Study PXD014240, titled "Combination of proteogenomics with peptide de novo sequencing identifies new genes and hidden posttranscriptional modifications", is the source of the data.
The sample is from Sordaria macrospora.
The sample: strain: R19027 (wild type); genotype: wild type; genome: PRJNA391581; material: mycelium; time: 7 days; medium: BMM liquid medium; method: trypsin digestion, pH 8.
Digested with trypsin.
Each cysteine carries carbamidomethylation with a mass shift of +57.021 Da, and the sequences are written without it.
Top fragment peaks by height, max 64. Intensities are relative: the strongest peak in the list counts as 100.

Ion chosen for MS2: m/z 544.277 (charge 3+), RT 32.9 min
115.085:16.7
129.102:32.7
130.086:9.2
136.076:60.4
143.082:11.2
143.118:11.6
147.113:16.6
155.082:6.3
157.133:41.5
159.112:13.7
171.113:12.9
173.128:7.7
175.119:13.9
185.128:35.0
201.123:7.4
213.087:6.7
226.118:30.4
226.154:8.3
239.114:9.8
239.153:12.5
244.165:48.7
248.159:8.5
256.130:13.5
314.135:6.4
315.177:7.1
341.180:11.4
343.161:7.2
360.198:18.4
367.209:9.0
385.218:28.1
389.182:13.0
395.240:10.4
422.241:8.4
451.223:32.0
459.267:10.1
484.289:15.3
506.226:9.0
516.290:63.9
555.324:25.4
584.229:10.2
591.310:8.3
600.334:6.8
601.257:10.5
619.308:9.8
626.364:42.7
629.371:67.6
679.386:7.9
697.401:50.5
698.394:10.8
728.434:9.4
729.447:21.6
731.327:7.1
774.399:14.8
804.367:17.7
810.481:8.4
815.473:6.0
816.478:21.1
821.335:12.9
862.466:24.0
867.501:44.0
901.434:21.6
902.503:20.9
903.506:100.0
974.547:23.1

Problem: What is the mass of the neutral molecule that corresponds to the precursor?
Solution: A neutral mass of 1629.809 Da follows from (m/z − 1.00728) × 3.

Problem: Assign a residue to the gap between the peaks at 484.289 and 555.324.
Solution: Observed difference: 71.035. Matching residue: alanine (A). Residue mass: 71.037.

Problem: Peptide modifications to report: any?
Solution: No modifications to list.

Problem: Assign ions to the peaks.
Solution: 129.102 y1-H2O, 130.086 y1-NH3, 136.076 imm. Y, 143.118 a2, 147.113 y1, 171.113 b2, 248.159 y2, 367.209 y3-H2O, 385.218 y3, 484.289 y4, 555.324 y5, 584.229 b6-NH3, 601.257 b6, 626.364 y6, 679.386 y7-H2O, 697.401 y7, 810.481 y8, 821.335 b8, 867.501 y9

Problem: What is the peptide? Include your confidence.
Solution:
#1 LGNDSNYGLAAAVHTK: 99%
Further peaks fit a co-eluting peptide: LASSVLGVGQR, charge 2, m/z 543.82; its peaks: 175.119 y1, 185.128 b2, 360.198 y3, 459.267 y4, 516.290 y5, 629.371 y6, 815.473 y8, 902.503 y9